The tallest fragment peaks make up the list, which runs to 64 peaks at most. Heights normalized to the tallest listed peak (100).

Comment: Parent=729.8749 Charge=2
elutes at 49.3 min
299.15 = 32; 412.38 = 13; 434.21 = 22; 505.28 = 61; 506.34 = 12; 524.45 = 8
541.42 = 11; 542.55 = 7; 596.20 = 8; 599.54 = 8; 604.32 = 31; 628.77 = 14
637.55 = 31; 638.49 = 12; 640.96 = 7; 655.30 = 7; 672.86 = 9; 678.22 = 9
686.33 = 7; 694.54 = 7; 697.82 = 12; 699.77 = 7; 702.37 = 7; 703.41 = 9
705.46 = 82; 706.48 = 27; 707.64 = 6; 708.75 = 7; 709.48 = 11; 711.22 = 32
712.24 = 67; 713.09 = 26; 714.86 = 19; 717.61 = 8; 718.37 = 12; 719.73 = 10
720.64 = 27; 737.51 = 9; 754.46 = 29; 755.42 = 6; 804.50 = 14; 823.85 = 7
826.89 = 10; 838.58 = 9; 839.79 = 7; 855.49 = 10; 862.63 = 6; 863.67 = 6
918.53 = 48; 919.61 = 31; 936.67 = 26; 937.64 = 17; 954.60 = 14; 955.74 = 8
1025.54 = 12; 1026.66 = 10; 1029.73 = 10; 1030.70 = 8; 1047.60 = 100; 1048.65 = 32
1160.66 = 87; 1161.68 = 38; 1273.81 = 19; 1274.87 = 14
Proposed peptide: NALLENVTVADDGK
Probability correct: 99%
Mods: none
Monoisotopic mass: 1457.7362 Da
Precursor error: -0.6 ppm
Matched intensity: 68%
Bond coverage: 10 of 13
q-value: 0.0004
Protein match: Phosphoenolpyruvate carboxykinase (ATP) (pckA, A0A1M6AEM9)
Fragment annotation: 299.15 [b3+]; 412.38 [b4+]; 434.21 [y4+]; 505.28 [y5+]; 506.34 [y5+ isotope]; 524.45 [y10++ or b5-NH3+]; 541.42 [b5+]; 604.32 [y6+]; 637.55 [y12++]; 655.30 [b6+]; 672.86 [y13++]; 705.46 [y7+]; 706.48 [y7+ isotope]; 737.51 [b7-NH3+]; 754.46 [b7+]; 755.42 [b7+ isotope]; 804.50 [y8+]; 838.58 [b8-NH3+]; 855.49 [b8+]; 918.53 [y9+]; 919.61 [y9+ isotope]; 936.67 [b9-H2O+]; 937.64 [b9-H2O+ isotope]; 954.60 [b9+]; 955.74 [b9+ isotope]; 1025.54 [b10+]; 1047.60 [y10+]; 1048.65 [y10+ isotope]; 1160.66 [y11+]; 1161.68 [y11+ isotope]; 1273.81 [y12+]; 1274.87 [y12+ isotope]

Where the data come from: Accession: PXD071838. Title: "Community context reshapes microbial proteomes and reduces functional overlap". Seven gut bacterial species were grown in YCFA medium with wheat straw fiber or fructose as single cultures, pairwise cultures and four-member consortia to test how community partners reshape each species' proteome. Cell pellets and culture supernatants were profiled by GeLC-MS/MS or fractionated shotgun proteomics. The enzyme used for digestion was trypsin. The technique used to fragment the peptides was CID. Fragment m/z values are accurate only to about 0.5.